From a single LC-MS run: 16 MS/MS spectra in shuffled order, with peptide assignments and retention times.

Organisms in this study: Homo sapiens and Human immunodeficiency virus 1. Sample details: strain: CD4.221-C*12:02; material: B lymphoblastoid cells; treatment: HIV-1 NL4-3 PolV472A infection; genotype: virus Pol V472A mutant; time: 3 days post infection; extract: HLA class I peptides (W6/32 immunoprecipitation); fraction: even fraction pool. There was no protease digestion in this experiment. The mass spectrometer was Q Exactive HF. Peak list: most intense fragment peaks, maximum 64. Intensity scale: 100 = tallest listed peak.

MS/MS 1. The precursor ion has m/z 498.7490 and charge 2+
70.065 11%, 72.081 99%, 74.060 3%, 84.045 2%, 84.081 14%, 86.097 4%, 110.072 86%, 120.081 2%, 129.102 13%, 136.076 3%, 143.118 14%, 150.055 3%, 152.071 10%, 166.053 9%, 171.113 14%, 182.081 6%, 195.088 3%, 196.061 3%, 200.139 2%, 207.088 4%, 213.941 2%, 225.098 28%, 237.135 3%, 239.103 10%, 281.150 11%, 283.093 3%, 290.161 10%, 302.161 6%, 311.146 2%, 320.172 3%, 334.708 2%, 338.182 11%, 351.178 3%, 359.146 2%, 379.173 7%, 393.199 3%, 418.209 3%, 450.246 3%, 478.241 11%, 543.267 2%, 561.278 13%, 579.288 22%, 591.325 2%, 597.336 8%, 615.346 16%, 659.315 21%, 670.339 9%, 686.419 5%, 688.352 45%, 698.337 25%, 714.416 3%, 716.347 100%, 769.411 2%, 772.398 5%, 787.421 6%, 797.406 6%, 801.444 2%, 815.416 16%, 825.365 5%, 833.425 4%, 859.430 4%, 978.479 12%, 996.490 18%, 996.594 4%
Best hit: HSIPSGHVY
Certainty: very strong, 99%
Assignments: 70.065 -> Imm-P; 72.081 -> Imm-V; 86.097 -> Imm-L/I; 110.072 -> Imm-H; 136.076 -> Imm-Y; 182.081 -> y1; 195.088 -> int. GH; 207.088 -> b2-18; 225.098 -> b2; 237.135 -> int. HV; 281.150 -> y2; 320.172 -> b3-18; 338.182 -> b3; 379.173 -> int. PSGH; 418.209 -> y3; 478.241 -> int. PSGHV; 561.278 -> b6-18; 579.288 -> b6; 659.315 -> y6; 688.352 -> a7; 698.337 -> b7-18; 716.347 -> b7; 772.398 -> y7; 787.421 -> a8; 797.406 -> b8-18; 815.416 -> b8; 859.430 -> y8; 996.490 -> parent
RT: 32.1 min

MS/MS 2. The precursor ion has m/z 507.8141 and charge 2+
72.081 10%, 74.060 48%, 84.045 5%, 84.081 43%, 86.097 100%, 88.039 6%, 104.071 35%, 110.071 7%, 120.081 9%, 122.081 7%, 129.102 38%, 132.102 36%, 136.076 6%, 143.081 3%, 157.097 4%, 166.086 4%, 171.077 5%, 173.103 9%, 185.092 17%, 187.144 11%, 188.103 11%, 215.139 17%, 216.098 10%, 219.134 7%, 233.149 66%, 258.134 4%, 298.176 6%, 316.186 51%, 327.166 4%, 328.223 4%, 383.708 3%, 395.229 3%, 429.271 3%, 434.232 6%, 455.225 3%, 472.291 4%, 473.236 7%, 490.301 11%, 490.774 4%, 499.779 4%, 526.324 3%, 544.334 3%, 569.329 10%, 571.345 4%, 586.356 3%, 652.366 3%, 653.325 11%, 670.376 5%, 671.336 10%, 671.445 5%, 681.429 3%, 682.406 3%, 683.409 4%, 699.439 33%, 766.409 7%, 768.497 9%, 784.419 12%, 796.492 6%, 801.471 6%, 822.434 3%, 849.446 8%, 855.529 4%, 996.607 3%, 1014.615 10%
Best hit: KTKDLLPSL
Certainty: very strong, 99%
Assignments: 74.060 -> Imm-T; 84.081 -> Imm-K-17; 86.097 -> Imm-L/I; 88.039 -> Imm-D; 132.102 -> y1; 219.134 -> y2; 298.176 -> y3-18; 316.186 -> y3; 429.271 -> y4; 569.329 -> b5-17; 586.356 -> b5; 671.445 -> a6; 681.429 -> b6-18; 699.439 -> b6; 768.497 -> a7; 796.492 -> b7; 1014.615 -> parent
Another precursor seems to contribute: NTKEPTLTL, charge 2, m/z 508.79; its peaks: 216.098 -> b2; 233.149 -> y2; 473.236 -> b4; 544.334 -> y5; 671.336 -> b6; 784.419 -> b7; 801.471 -> y7
RT: 46.9 min

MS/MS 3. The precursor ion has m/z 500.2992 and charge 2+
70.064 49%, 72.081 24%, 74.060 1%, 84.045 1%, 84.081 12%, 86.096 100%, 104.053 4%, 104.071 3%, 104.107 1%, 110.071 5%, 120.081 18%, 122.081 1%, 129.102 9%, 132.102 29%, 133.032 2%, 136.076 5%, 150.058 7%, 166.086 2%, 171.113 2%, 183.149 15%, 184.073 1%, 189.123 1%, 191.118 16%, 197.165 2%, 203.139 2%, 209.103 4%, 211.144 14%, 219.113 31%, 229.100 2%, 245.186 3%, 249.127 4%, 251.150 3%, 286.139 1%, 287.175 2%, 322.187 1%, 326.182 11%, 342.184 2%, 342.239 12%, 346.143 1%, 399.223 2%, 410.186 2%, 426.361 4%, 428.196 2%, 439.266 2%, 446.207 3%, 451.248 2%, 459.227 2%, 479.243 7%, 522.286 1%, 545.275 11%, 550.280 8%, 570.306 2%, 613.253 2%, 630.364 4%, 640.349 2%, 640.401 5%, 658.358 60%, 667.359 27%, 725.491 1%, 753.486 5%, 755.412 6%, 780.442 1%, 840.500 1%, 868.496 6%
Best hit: KAMDVLPIL
Certainty: very strong, 99%
Assignments: 70.064 -> Imm-P; 72.081 -> Imm-V; 84.081 -> Imm-K-17; 86.096 -> Imm-L/I; 104.053 -> Imm-M; 132.102 -> y1; 183.149 -> int. LP-28; 211.144 -> int. LP; 245.186 -> y2; 342.239 -> y3; 346.143 -> int. MDV; 428.196 -> b4-18; 446.207 -> b4; 459.227 -> int. MDVL; 545.275 -> b5; 630.364 -> a6; 640.349 -> b6-18; 658.358 -> b6; 755.412 -> b7; 840.500 -> a8; 868.496 -> b8
Another precursor seems to contribute: FAIPMIHAV, charge 2, m/z 499.78; its peaks: 189.123 -> y2; 219.113 -> b2; 326.182 -> y3; 439.266 -> y4; 570.306 -> y5; 667.359 -> y6; 780.442 -> y7
RT: 67.4 min

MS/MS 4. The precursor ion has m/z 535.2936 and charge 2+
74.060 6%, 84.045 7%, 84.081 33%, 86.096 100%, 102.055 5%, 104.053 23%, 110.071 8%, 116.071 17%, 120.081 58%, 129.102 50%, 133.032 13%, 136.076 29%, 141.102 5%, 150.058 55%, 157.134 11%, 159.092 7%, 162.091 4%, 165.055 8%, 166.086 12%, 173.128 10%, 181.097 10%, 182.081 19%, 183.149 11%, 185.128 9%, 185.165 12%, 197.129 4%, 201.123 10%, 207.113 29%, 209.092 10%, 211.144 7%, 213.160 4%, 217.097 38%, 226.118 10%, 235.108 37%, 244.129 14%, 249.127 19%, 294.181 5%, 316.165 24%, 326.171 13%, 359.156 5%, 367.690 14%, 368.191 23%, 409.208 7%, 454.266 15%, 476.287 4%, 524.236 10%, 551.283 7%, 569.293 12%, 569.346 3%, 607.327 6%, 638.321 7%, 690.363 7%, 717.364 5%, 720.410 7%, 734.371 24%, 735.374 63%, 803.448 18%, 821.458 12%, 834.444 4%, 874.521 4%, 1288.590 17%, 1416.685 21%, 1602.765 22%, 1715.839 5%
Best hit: YAKLMLTVM
Certainty: very strong, 99%
Assignments: 74.060 -> Imm-T; 84.081 -> Imm-K-17; 86.096 -> Imm-L/I; 104.053 -> Imm-M; 136.076 -> Imm-Y; 150.058 -> y1; 207.113 -> a2; 217.097 -> b2-18; 235.108 -> b2; 249.127 -> y2; 476.287 -> b4; 607.327 -> b5; 720.410 -> b6; 803.448 -> b7-18; 821.458 -> b7
RT: 62.2 min

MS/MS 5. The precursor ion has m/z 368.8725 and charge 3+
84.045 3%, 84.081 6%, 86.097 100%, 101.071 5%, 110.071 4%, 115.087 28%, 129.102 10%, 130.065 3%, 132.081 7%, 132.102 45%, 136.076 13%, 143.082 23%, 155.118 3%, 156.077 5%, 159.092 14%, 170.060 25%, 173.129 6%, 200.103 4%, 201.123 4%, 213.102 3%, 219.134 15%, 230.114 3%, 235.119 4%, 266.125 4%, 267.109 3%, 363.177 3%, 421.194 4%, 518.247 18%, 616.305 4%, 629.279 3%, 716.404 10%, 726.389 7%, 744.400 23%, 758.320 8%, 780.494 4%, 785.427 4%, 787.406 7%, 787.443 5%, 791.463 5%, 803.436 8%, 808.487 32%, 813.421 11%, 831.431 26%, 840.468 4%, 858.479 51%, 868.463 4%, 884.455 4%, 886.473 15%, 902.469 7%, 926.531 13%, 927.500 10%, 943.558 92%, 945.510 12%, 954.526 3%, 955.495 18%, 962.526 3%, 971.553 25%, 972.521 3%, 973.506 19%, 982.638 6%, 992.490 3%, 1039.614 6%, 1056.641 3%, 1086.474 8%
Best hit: AASKERSGVSL
Certainty: very strong, 99%
Assignments: 84.045 -> Imm-E-18; 84.081 -> Imm-K-17; 86.097 -> Imm-L/I; 115.087 -> a2; 132.102 -> y1; 143.082 -> b2; 201.123 -> y2-18; 219.134 -> y2; 230.114 -> b3; 787.406 -> b8; 858.479 -> a9; 868.463 -> b9-18; 886.473 -> b9; 945.510 -> a10; 955.495 -> b10-18; 962.526 -> y9; 973.506 -> b10
RT: 28.8 min

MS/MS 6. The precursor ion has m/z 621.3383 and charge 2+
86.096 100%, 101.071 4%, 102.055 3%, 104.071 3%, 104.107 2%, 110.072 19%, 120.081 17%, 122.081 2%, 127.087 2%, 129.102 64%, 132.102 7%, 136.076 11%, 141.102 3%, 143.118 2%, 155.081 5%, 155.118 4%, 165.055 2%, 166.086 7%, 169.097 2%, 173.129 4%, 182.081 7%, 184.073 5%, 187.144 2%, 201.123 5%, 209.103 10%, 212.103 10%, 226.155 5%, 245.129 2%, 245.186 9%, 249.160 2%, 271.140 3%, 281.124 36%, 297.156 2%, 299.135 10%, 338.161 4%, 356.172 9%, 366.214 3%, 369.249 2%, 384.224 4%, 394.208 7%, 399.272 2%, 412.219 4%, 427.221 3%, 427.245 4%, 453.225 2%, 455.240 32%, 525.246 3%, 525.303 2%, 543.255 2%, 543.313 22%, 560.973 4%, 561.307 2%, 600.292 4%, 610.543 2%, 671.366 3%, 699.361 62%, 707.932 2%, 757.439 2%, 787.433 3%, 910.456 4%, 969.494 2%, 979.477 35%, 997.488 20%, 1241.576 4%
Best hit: HAFVPFPGGSIL
Certainty: very strong, 99%
Assignments: 86.096 -> Imm-L/I; 110.072 -> Imm-H; 120.081 -> Imm-F; 127.087 -> int. PG-28; 132.102 -> y1; 155.081 -> int. PG; 173.129 -> int. SI-28; 201.123 -> int. SI; 209.103 -> b2; 212.103 -> int. PGG; 245.129 -> int. PF; 245.186 -> y2; 299.135 -> int. PGGS; 338.161 -> b3-18; 356.172 -> b3; 412.219 -> int. PGGSI; 427.221 -> b8(2+); 427.245 -> a4; 455.240 -> b4; 525.303 -> y6-18; 543.255 -> int. PFPGGS; 543.313 -> y6; 671.366 -> a6; 699.361 -> b6; 787.433 -> y8; 910.456 -> b9; 969.494 -> a10; 979.477 -> b10-18; 997.488 -> b10
RT: 71.2 min

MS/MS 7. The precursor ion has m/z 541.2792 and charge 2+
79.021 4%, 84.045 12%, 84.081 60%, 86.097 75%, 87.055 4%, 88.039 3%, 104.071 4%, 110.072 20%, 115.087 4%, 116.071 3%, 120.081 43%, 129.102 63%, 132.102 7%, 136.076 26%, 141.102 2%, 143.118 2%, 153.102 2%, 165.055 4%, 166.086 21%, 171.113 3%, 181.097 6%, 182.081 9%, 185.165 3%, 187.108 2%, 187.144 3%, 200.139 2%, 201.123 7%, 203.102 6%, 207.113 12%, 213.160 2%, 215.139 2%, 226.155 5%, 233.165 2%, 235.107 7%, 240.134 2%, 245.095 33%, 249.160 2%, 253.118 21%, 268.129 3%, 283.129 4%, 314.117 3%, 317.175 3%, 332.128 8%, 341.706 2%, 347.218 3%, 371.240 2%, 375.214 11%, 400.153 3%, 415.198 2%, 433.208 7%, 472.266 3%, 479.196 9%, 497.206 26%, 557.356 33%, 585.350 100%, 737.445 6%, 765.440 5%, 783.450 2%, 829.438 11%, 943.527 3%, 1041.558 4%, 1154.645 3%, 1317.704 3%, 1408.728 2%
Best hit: RAFPLPM[Oxidation]SF
Certainty: very strong, 99%
Assignments: 86.097 -> Imm-L/I; 120.081 -> Imm-F; 166.086 -> y1; 235.107 -> y2-18; 245.095 -> int. PM[Oxidation]; 253.118 -> y2; 314.117 -> int. PM[Oxidation]S-18; 332.128 -> int. PM[Oxidation]S; 341.706 -> b6(2+); 347.218 -> a3; 375.214 -> b3; 400.153 -> y3; 433.208 -> y4-64; 472.266 -> b4; 479.196 -> y4-18; 497.206 -> y4; 557.356 -> a5; 585.350 -> b5; 765.440 -> b7-64; 829.438 -> b7
RT: 59.8 min

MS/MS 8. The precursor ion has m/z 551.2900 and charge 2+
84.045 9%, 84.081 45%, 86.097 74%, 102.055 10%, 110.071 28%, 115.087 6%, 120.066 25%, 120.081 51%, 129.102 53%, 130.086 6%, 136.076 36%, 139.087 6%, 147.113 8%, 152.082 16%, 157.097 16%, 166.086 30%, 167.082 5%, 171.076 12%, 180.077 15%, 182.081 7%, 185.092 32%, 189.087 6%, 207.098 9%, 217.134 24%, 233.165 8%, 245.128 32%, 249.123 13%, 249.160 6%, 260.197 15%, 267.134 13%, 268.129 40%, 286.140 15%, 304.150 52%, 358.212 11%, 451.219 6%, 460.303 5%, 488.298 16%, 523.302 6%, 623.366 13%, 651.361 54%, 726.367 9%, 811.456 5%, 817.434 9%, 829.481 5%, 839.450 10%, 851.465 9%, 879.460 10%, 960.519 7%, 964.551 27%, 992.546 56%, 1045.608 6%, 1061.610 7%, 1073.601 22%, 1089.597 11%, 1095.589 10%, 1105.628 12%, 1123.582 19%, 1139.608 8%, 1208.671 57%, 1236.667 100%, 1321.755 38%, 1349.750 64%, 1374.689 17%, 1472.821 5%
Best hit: RAFIYPSTF
Certainty: very strong, 99%
Assignments: 86.097 -> Imm-L/I; 120.081 -> Imm-F; 136.076 -> Imm-Y; 166.086 -> y1; 249.123 -> y2-18; 267.134 -> y2; 268.129 -> int. PST-18; 286.140 -> int. PST; 451.219 -> y4; 460.303 -> a4; 488.298 -> b4; 623.366 -> a5; 651.361 -> b5; 817.434 -> b7-18
RT: 59.0 min

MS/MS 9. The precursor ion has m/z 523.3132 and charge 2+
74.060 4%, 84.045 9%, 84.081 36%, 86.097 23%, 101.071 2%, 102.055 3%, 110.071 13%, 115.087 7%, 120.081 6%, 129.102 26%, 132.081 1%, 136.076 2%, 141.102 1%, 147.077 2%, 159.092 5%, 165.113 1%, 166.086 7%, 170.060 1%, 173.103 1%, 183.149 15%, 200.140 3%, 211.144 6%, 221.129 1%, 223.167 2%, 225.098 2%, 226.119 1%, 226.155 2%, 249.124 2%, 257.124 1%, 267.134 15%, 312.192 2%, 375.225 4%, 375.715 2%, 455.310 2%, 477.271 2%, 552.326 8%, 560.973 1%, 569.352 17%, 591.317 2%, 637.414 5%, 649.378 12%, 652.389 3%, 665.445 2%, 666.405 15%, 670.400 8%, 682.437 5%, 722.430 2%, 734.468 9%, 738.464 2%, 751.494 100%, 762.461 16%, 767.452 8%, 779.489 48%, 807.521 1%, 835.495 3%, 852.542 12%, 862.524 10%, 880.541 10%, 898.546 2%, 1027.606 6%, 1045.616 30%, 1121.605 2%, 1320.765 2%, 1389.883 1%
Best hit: RAKVNPITF
Certainty: very strong, 99%
Assignments: 74.060 -> Imm-T; 84.081 -> Imm-K-17; 86.097 -> Imm-L/I; 120.081 -> Imm-F; 166.086 -> y1; 249.124 -> y2-18; 267.134 -> y2; 312.192 -> int. PIT; 455.310 -> b4; 477.271 -> y4; 552.326 -> b5-17; 569.352 -> b5; 591.317 -> y5; 649.378 -> b6-17; 666.405 -> b6; 751.494 -> a7; 762.461 -> b7-17; 779.489 -> b7; 852.542 -> a8; 862.524 -> b8-18; 880.541 -> b8; 1045.616 -> parent
RT: 39.5 min

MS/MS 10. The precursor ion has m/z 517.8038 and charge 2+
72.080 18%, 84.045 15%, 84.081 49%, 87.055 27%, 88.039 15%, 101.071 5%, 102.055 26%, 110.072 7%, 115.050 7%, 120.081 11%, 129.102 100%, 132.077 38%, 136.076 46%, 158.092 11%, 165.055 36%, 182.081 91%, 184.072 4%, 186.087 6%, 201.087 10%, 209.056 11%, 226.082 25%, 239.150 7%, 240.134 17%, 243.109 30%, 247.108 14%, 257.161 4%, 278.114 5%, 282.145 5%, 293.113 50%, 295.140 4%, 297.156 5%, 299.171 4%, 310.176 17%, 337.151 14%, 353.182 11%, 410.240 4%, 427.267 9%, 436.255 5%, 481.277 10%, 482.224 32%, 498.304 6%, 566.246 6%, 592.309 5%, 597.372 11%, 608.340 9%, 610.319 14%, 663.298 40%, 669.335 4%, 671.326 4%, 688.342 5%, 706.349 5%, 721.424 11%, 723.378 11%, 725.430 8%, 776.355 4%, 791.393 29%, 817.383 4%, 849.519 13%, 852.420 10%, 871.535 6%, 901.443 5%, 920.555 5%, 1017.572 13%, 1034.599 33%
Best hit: NAKLAVQKY
Certainty: very strong, 99%
Assignments: 72.080 -> Imm-V; 84.045 -> Imm-Q-17; 84.081 -> Imm-K-17; 87.055 -> a1; 101.071 -> Imm-Q; 136.076 -> Imm-Y; 158.092 -> a2; 182.081 -> y1; 186.087 -> b2; 297.156 -> b3-17; 299.171 -> int. AVQ; 310.176 -> y2; 410.240 -> b4-17; 427.267 -> b4; 481.277 -> b5-17; 498.304 -> b5; 597.372 -> b6; 608.340 -> y5; 721.424 -> y6; 725.430 -> b7; 849.519 -> y7; 920.555 -> y8; 1034.599 -> parent
RT: 31.5 min

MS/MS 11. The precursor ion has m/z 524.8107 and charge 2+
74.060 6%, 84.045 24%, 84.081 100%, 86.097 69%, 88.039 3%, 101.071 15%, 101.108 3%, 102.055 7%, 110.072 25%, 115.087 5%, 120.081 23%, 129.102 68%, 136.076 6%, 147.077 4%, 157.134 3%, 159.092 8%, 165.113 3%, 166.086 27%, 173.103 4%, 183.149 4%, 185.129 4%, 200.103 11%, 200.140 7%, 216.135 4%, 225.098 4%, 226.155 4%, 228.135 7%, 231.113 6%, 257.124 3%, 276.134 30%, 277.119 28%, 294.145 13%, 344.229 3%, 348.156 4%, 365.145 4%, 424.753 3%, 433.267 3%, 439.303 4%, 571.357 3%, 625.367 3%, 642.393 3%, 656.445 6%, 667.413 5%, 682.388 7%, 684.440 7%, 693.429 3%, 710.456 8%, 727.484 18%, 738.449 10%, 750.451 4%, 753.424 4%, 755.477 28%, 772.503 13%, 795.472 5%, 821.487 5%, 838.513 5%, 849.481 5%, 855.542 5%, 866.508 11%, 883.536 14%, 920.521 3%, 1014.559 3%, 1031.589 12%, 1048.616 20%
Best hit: KSKLNLAQF
Certainty: very strong, 99%
Assignments: 84.045 -> Imm-Q-17; 84.081 -> Imm-K-17; 86.097 -> Imm-L/I; 101.071 -> Imm-Q; 101.108 -> a1; 120.081 -> Imm-F; 166.086 -> y1; 216.135 -> b2; 276.134 -> y2-18; 277.119 -> y2-17; 294.145 -> y2; 344.229 -> b3; 348.156 -> y3-17; 433.267 -> b8-18(2+); 439.303 -> b4-18; 571.357 -> b5; 656.445 -> a6; 667.413 -> b6-17; 684.440 -> b6; 727.484 -> a7; 738.449 -> b7-17; 755.477 -> b7; 855.542 -> a8; 866.508 -> b8-17; 883.536 -> b8; 920.521 -> y8; 1048.616 -> parent
RT: 41.6 min

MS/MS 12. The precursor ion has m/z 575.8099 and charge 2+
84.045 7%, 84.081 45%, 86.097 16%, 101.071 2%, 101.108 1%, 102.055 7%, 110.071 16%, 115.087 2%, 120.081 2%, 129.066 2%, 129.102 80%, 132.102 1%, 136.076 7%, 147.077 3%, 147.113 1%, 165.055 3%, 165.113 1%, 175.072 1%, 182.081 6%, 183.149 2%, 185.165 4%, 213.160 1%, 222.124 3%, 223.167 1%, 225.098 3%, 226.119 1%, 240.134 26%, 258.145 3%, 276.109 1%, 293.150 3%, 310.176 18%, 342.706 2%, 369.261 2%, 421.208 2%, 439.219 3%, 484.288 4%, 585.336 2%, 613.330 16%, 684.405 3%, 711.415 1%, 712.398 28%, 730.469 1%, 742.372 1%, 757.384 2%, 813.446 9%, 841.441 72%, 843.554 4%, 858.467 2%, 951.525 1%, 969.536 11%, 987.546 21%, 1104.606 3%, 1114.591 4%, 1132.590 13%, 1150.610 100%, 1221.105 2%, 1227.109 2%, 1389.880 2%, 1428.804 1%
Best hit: VIRDEVEKY
Certainty: very strong, 99%
Assignments: 84.045 -> Imm-E-18; 84.081 -> Imm-K-17; 86.097 -> Imm-L/I; 101.108 -> Imm-K; 102.055 -> Imm-E; 136.076 -> Imm-Y; 182.081 -> y1; 185.165 -> a2; 213.160 -> b2; 293.150 -> y2-17; 310.176 -> y2; 369.261 -> b3; 421.208 -> y3-18; 439.219 -> y3; 484.288 -> b4; 585.336 -> a5; 613.330 -> b5; 684.405 -> a6; 712.398 -> b6; 813.446 -> a7; 841.441 -> b7; 951.525 -> b8-18; 969.536 -> b8; 1150.610 -> parent
RT: 35.0 min

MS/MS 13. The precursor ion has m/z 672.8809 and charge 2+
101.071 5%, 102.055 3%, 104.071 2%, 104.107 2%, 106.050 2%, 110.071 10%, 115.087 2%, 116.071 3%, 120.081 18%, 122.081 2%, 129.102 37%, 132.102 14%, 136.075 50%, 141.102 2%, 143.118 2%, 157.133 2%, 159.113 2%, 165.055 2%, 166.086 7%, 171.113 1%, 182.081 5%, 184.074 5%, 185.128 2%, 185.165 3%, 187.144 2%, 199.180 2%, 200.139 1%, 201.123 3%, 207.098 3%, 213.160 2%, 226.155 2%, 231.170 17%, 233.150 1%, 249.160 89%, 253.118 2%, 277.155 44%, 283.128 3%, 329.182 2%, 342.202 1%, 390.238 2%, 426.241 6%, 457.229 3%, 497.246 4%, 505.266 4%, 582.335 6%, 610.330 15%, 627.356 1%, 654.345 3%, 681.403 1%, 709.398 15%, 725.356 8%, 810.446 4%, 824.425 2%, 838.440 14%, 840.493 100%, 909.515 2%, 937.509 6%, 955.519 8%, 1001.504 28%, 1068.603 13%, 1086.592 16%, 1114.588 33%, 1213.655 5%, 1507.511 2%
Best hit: YIIDPRENIVI
Certainty: very strong, 99%
Assignments: 102.055 -> Imm-E; 132.102 -> y1; 136.075 -> Imm-Y; 213.160 -> y2-18; 231.170 -> y2; 249.160 -> a2; 277.155 -> b2; 342.202 -> int. IID; 390.238 -> b3; 497.246 -> int. PREN; 505.266 -> b4; 610.330 -> int. PRENI; 709.398 -> int. PRENIV; 840.493 -> y7; 937.509 -> y8-18; 955.519 -> y8; 1001.504 -> b8; 1068.603 -> y9; 1086.592 -> a9; 1114.588 -> b9; 1213.655 -> b10
RT: 68.6 min

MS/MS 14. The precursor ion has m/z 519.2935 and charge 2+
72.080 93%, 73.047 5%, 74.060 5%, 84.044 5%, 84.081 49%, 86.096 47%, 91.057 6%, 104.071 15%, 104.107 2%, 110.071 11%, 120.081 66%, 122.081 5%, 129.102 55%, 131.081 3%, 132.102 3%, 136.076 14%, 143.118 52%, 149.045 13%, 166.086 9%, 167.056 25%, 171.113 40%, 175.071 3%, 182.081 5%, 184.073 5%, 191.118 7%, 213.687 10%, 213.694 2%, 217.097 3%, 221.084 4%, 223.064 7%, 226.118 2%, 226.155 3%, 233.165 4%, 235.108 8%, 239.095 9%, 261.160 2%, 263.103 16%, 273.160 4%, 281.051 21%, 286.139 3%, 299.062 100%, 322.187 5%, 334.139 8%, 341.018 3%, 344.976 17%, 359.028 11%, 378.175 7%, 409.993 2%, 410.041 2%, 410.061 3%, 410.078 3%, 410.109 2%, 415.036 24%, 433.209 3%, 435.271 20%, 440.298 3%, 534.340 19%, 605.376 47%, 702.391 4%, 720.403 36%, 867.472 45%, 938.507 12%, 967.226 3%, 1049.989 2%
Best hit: VAFDAVLRF
Certainty: very strong, 99%
Assignments: 72.080 -> Imm-V; 86.096 -> Imm-L/I; 120.081 -> Imm-F; 143.118 -> a2; 166.086 -> y1; 171.113 -> b2; 235.108 -> int. FD-28; 263.103 -> int. FD; 286.139 -> int. DAV; 322.187 -> y2; 334.139 -> int. AFD; 433.209 -> b4; 435.271 -> y3; 440.298 -> int. AVLR; 534.340 -> y4; 605.376 -> y5; 702.391 -> y6-18; 720.403 -> y6; 867.472 -> y7; 938.507 -> y8
RT: 71.2 min

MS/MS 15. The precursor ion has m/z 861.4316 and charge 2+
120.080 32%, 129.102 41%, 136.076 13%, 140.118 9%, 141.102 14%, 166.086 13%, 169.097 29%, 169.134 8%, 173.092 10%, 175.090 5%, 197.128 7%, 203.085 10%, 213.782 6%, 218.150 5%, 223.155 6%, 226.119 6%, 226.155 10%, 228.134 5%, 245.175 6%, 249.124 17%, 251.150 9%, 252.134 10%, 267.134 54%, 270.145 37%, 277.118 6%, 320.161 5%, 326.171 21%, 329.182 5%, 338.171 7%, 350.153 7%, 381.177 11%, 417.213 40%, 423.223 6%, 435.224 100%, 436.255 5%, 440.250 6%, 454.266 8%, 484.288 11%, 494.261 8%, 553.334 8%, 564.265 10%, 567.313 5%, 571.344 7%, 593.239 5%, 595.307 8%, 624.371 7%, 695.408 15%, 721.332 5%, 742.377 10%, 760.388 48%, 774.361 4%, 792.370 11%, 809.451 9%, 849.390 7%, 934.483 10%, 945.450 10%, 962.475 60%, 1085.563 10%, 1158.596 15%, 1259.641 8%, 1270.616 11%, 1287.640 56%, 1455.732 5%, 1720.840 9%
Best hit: MAFENKAGLPVEPATF
Certainty: very strong, 99%
Assignments: 120.080 -> Imm-F; 141.102 -> int. PA-28; 166.086 -> y1; 169.097 -> int. PA; 169.134 -> int. PV-28; 173.092 -> int. AT; 175.090 -> a2; 197.128 -> int. PV; 203.085 -> b2; 249.124 -> y2-18; 252.134 -> int. PAT-18; 267.134 -> y2; 270.145 -> int. PAT; 277.118 -> int. FE; 320.161 -> y3-18; 326.171 -> int. PVE; 338.171 -> y3; 350.153 -> b3; 417.213 -> y4-18; 423.223 -> int. PVEP; 435.224 -> y4; 494.261 -> int. PVEPA; 564.265 -> y5; 593.239 -> b5; 595.307 -> int. PVEPAT; 721.332 -> b6; 742.377 -> y7-18; 760.388 -> y7; 774.361 -> b7-18; 792.370 -> b7; 849.390 -> b8; 934.483 -> a9; 945.450 -> b9-17; 962.475 -> b9; 1158.596 -> b11; 1259.641 -> a12; 1270.616 -> b12-17; 1287.640 -> b12; 1455.732 -> b14
RT: 65.6 min

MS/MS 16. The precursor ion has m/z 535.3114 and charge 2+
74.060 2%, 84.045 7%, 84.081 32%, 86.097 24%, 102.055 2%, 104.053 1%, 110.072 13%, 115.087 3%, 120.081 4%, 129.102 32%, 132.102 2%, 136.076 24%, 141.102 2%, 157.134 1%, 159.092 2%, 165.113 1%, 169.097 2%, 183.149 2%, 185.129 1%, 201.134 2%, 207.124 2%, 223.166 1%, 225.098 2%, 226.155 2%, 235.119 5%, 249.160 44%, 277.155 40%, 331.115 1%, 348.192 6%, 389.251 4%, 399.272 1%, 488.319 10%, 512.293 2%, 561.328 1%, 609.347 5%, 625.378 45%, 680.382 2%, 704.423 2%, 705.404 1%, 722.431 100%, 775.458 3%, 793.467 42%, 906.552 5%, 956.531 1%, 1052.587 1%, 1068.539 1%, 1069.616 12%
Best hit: YLAPHVRTL
Certainty: very strong, 99%
Assignments: 74.060 -> Imm-T; 86.097 -> Imm-L/I; 110.072 -> Imm-H; 132.102 -> y1; 136.076 -> Imm-Y; 141.102 -> int. AP-28; 157.134 -> int. LA-28; 169.097 -> int. AP; 185.129 -> int. LA; 207.124 -> int. PH-28; 235.119 -> int. PH; 249.160 -> a2; 277.155 -> b2; 348.192 -> b3; 389.251 -> y3; 488.319 -> y4; 625.378 -> y5; 704.423 -> y6-18; 705.404 -> y6-17; 722.431 -> y6; 775.458 -> y7-18; 793.467 -> y7; 906.552 -> y8; 1069.616 -> parent
RT: 39.9 min